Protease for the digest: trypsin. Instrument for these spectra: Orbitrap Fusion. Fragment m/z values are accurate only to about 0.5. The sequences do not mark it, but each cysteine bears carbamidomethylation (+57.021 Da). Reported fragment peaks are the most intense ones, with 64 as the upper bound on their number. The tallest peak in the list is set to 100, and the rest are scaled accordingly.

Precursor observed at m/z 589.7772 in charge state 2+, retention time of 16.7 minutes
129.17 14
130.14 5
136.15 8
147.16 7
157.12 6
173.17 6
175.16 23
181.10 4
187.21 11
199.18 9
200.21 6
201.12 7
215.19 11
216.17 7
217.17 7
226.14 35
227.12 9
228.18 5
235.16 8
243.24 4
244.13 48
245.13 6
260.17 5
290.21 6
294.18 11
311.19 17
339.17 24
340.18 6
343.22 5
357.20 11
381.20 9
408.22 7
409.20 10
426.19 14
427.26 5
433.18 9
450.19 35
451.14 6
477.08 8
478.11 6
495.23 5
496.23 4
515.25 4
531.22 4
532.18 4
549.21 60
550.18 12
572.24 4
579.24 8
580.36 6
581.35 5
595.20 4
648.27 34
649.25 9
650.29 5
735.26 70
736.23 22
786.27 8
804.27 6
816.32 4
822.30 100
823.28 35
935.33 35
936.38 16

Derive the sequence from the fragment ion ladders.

For precursor m/z 589.7772 and charge 2+: neutral mass 1177.540 Da.

y series, read from the C-terminus, starting from water plus a proton (19.018):
y1 175.16: +156.14 = R
y2 290.21: +115.05 = D
y3 450.19: +159.98 = C(+57.02)
y4 549.21: +99.02 = V
y5 648.27: +99.06 = V
y6 735.26: +86.99 = S
y7 822.30: +87.04 = S
y8 935.33: +113.03 = L/I
Interval from the last y ion to the full peptide (MH+): 243.22 = a mass that would fit D + K/Q, or E + N, or G + W, or R + S

Series: b; read from: N-terminus; start: a proton (1.007):
b2 244.13: +243.12 = a mass that would fit D + K/Q, or E + N, or G + W, or R + S
b3 357.20: +113.07 = L/I

Result: <243.12>LSSVVCDR, incomplete where a mass is shown. Mass does not tell L from I, so L stands for either.

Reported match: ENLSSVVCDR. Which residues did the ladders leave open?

The gap of 243.12 is EN, calculated 243.086.
Total: 1177.540 Da calculated, 1177.540 Da from the precursor.

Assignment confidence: high, 99%
Peak annotations: 157.12 = y1-H2O; 175.16 = y1; 226.14 = b2-H2O; 244.13 = b2; 290.21 = y2; 339.17 = b3-H2O; 357.20 = b3; 426.19 = b4-H2O; 433.18 = y3-NH3; 450.19 = y3; 451.14 = y3 isotope; 532.18 = y4-NH3; 549.21 = y4; 550.18 = y4 isotope; 648.27 = y5; 649.25 = y5 isotope; 735.26 = y6; 736.23 = y6 isotope; 804.27 = y7-H2O; 822.30 = y7; 823.28 = y7 isotope; 935.33 = y8; 936.38 = y8 isotope